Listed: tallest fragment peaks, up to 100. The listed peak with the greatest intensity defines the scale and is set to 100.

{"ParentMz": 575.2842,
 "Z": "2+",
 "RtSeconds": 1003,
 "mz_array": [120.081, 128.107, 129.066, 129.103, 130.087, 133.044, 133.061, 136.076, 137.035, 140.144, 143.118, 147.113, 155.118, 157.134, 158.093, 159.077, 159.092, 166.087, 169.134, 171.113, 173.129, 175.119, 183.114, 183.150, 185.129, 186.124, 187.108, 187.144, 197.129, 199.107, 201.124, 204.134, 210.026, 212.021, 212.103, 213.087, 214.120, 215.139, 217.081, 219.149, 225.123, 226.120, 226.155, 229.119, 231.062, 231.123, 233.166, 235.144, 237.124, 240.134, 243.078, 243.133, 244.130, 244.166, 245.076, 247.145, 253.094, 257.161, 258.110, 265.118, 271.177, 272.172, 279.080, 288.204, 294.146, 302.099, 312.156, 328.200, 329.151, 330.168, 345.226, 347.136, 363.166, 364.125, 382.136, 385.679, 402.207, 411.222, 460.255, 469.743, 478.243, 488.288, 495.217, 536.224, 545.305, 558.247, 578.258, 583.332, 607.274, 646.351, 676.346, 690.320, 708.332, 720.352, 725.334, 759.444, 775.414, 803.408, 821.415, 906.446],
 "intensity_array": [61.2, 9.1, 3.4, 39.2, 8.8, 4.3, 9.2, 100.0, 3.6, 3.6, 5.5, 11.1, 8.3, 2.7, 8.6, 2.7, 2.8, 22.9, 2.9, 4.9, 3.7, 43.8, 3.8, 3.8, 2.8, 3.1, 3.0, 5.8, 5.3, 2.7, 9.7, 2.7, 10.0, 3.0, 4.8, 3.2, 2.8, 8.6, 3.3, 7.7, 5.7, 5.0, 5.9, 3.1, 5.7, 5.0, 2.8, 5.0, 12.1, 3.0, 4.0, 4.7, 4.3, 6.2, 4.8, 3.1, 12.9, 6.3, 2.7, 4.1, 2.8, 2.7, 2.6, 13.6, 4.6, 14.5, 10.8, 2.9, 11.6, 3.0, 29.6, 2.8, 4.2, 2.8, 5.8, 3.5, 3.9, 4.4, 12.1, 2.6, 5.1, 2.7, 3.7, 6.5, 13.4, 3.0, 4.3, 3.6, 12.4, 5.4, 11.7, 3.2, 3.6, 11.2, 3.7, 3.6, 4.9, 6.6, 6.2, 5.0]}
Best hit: [Delta:H(2)C(2)]-AKHDELTYF
Match probability: 50%
Alternatives: none close
Neutral mass: 1148.554 Da
Peak assignments:
ion	m/z
y1	166.087
y2	329.151
b2	226.155
b4	478.243
b7	821.415
b7-H2O	803.408
b7-H2O++	402.207
internal HDE-H2O	364.125
internal HDE	382.136
internal HDEL	495.217
F immonium	120.081
Y immonium	136.076

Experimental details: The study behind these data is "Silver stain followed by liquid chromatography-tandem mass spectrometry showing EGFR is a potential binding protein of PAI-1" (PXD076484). This one is from Homo sapiens. Digested with trypsin. Measured on Q Exactive Plus (HCD).